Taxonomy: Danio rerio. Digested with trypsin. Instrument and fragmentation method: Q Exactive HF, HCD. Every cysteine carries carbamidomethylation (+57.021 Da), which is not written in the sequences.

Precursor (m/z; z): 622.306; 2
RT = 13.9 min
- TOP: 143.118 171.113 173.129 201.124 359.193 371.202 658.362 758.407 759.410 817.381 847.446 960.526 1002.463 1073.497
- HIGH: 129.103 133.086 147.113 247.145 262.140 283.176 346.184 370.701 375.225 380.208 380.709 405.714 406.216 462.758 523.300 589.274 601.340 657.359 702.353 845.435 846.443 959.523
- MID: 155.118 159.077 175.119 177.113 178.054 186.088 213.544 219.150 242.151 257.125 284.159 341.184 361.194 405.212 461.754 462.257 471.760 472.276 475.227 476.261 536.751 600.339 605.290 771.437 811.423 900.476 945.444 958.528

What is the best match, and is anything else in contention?
GIAGQDLNEGNR - 99%

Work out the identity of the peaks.
a2 at 143.118, y7 at 817.381, b2 at 171.113, y9 at 1002.463, y10 at 1073.497, y5 at 589.274, y6 at 702.353, y3 at 346.184, y1 at 175.119, b3 at 242.151, y4 at 475.227, y8 at 945.444, AGQ internal at 257.125

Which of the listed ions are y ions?
y1, y3, y4, y5, y6, y7, y8, y9 and y10.

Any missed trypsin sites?
No missed sites.